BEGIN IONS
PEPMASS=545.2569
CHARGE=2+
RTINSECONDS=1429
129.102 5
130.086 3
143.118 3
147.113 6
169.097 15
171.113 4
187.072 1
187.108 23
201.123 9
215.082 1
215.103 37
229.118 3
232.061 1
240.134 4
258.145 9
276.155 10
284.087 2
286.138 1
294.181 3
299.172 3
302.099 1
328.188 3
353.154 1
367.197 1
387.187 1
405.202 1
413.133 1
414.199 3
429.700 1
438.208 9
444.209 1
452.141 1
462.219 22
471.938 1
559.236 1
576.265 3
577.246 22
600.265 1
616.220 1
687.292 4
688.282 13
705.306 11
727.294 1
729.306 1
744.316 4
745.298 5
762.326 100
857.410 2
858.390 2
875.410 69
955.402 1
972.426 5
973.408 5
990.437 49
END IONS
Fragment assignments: 129.10 y1-H2O; 130.09 y1-NH3; 143.12 int. LG-CO; 147.11 y1; 171.11 int. LG; 187.07 int. GE; 187.11 a2; 201.12 int. DL-CO; 215.10 b2; 229.12 int. DL; 258.15 y2-H2O; 276.16 y2; 284.09 int. N[Deamidated]GE-H2O; 286.14 int. DLG; 299.17 int. LGQ; 302.10 int. N[Deamidated]GE; 328.19 b3; 353.15 y6^2+; 367.20 b4-H2O; 387.19 y3-H2O; 405.20 y3; 414.20 int. DLGQ; 429.70 y8-NH3^2+; 438.21 y8^2+; 444.21 y4-H2O; 462.22 y4; 559.24 y5-H2O; 577.25 y5; 687.29 y6-H2O; 688.28 y6-NH3; 705.31 y6; 744.32 y7-H2O; 745.30 y7-NH3; 762.33 y7; 858.39 y8-NH3; 875.41 y8; 972.43 y9-H2O; 973.41 y9-NH3; 990.44 y9
Top candidate: VDLGQN[Deamidated]GEEK [almost certain]
Mods: deamidation on N6
Formula: C44H72N12O20
Calculated mass: 1088.4986 Da
Error: +0.6 ppm
Explained intensity: 92%
Source protein: CapZ-interacting protein (RCSD1, Q6JBY9)
Residues the ladder does not order: none

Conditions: Material from Homo sapiens was analysed. The digestion used trypsin. The fragments were produced by HCD.